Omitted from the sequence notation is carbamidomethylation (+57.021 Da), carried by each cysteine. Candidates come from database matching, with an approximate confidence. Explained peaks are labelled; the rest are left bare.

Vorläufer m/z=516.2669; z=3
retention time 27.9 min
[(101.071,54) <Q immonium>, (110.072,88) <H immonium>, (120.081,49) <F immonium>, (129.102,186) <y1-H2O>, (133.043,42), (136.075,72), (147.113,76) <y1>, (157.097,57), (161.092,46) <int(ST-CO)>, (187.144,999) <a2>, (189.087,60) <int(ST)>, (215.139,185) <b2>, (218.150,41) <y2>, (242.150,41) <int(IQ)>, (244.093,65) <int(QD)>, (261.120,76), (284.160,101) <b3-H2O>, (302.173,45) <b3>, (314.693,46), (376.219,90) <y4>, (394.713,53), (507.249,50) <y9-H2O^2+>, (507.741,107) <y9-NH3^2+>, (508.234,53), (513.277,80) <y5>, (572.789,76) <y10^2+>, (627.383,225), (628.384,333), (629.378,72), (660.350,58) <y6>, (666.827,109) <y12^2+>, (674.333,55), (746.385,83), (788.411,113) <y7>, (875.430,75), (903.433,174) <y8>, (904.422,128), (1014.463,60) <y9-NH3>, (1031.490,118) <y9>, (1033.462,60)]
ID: TISTIQDQFHSAAK - 0.99
Calculated monoisotopic mass: 1545.7787 Da
Precursor mass error: +0.1 ppm
Neutral mass: 1545.779 Da
Order not shown by the fragments: T1-I2, S11-A12

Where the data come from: The sample: run type: standard. Fragmentation | HCD. Sample: chemically synthesised peptides.